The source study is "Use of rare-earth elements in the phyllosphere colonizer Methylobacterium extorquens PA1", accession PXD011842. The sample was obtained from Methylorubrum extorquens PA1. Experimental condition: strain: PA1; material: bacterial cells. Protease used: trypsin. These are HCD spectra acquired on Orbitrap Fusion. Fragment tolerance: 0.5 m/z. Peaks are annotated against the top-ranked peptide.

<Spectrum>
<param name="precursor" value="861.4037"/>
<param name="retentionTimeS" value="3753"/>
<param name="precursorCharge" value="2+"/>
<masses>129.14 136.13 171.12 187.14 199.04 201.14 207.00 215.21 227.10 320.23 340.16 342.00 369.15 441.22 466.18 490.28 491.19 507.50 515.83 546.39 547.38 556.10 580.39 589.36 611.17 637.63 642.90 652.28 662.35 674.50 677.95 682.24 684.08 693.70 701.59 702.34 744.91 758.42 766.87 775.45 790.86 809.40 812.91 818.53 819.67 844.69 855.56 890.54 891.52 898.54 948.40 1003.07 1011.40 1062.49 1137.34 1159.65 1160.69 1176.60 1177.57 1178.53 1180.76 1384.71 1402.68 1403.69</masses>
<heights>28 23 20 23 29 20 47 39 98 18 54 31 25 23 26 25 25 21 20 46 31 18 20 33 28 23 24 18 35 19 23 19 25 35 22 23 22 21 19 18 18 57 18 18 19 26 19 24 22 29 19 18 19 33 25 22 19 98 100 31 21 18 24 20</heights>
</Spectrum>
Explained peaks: [(207.00, "y2 +TS"), (546.39, "y5 +PEL"), (490.28, "b4"), (662.35, "b6 +GD"), (890.54, "b8 +LD"), (1176.60, "b11 +GND"), (758.42, "b7-17"), (129.14, "a1"), (320.23, "y3 or b2"), (775.45, "b7 or y7"), (1384.71, "y14-18 or b13-18"), (1402.68, "y14 or b13"), (136.13, "Y immonium")]
Top candidate: RYGIGDLDGNDPELTS
Chance of being right: 0.99
Modifications: none | Cleavages seen: 5 of 15 | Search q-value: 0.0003 | Source protein: Transcriptional regulator PpsR (ppsR, A0A1S1P639) | Location: 471-486 | Precursor neutral mass: 1720.793 Da